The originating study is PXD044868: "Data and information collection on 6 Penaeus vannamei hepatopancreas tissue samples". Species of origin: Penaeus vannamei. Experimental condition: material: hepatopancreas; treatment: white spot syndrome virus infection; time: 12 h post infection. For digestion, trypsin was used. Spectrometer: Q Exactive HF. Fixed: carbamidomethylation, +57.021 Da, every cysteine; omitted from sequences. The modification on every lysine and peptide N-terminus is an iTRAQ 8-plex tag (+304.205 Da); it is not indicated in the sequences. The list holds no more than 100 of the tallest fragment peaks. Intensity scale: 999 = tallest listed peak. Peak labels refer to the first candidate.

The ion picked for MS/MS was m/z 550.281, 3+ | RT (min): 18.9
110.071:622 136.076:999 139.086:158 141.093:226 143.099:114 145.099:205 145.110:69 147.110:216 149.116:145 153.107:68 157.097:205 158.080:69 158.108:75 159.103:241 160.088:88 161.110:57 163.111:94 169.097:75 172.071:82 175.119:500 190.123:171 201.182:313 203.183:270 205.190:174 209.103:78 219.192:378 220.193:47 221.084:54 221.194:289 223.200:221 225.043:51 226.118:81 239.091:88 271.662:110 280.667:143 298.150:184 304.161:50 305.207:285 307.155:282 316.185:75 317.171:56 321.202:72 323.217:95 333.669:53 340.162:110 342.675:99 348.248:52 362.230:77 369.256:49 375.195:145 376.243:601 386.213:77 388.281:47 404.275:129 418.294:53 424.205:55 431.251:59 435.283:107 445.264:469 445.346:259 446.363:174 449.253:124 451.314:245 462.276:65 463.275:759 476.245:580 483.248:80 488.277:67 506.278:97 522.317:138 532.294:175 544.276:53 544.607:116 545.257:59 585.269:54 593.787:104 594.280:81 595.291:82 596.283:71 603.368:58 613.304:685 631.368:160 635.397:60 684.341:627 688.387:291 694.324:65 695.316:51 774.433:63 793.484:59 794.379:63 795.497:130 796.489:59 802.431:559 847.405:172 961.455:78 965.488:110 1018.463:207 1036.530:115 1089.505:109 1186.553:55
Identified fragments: y1 at 175.12, y2 at 304.16, y3 at 375.20, y4 at 476.25, y5 at 613.30, y5^2+ at 307.16, y6 at 684.34, y6^2+ at 342.68, y7 at 847.41, y7^2+ at 424.21, y8 at 961.46, y9 at 1018.46, y10 at 1089.51, y10^2+ at 545.26, y11 at 1186.55, y11^2+ at 593.79, b1 at 376.24, b2 at 463.28, b4 at 631.37, b5 at 688.39, b6 at 802.43, b7 at 965.49, b8 at 1036.53, y5-18 at 595.29, y5-17 at 596.28, y5-18^2+ at 298.15, y6-18^2+ at 333.67, y11-17^2+ at 585.27, b2-18 at 445.26, a1 at 348.25, a2 at 435.28, precursor-18^3+ at 544.28, precursor-17^3+ at 544.61, int. PA at 169.10, int. GN at 172.07, int. AH at 209.10, int. PAG at 226.12, int. PAGN at 340.16, Imm-H at 110.07, Imm-Y at 136.08
Sequence: ASPAGNYAHTAER [very high, 99%]
Theoretical neutral mass: 1647.8272 Da
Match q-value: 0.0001
Precursor neutral mass: 1647.821 Da
Termini: one end was not made by the enzyme
Residues the ladder does not order: none